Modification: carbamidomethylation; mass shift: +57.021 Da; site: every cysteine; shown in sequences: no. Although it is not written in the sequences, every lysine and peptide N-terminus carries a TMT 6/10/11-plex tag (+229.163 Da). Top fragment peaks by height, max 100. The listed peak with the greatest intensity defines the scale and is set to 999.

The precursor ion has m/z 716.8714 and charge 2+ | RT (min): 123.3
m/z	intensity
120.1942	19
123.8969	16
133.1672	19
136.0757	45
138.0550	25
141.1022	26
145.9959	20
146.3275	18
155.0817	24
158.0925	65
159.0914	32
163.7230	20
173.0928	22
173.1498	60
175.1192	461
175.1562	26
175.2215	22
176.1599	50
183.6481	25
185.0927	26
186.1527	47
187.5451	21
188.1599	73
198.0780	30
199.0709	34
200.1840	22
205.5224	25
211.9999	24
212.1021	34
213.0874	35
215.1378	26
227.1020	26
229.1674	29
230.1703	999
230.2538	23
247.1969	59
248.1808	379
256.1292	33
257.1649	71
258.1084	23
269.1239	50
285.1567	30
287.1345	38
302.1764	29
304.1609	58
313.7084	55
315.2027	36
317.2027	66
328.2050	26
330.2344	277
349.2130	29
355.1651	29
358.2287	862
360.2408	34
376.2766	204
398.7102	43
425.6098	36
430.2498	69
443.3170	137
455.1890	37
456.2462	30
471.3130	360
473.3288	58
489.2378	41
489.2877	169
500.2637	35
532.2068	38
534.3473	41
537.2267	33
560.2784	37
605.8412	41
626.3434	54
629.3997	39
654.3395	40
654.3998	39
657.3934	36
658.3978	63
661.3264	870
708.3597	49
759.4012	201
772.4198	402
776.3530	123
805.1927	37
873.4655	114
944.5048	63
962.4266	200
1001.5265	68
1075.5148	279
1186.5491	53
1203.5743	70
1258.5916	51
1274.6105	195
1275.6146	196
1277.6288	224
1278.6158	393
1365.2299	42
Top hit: QIWDTAGQER (likely, 65%); QLWDTAGQER (long shot, 35%)
Leucine and isoleucine cannot be told apart here.
Observed mass: 1431.728 Da
Peak annotations for the leading candidate:
- int. TA-H2O, 155.08
- y1-NH3+, 158.09
- imm. W, 159.09
- int. TA, 173.09
- y1+, 175.12
- cleaved tag, 230.17
- int. QE, 258.11
- y2-NH3+, 287.13
- y2+, 304.16
- a1+, 330.23
- b1+, 358.23
- a2+, 443.32
- b2+, 471.31
- y4+, 489.24
- y5+, 560.28
- a3+, 629.40
- b3+, 657.39
- y6+, 661.33
- p-NH3++, 708.36
- b4+, 772.42
- y7+, 776.35
- b5+, 873.47
- b6+, 944.50
- y8+, 962.43
- b7+, 1001.53
- y9+, 1075.51

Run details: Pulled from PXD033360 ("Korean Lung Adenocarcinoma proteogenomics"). Species: Homo sapiens. Sample details: material: lung tissue; clinical group: never-smoker lung adenocarcinoma without EGFR or ALK alteration; extract: tryptic peptides, high-pH reversed-phase fraction, global proteome; fraction: 13. The protease here was trypsin. Mass spectrometer Q Exactive, fragmentation HCD.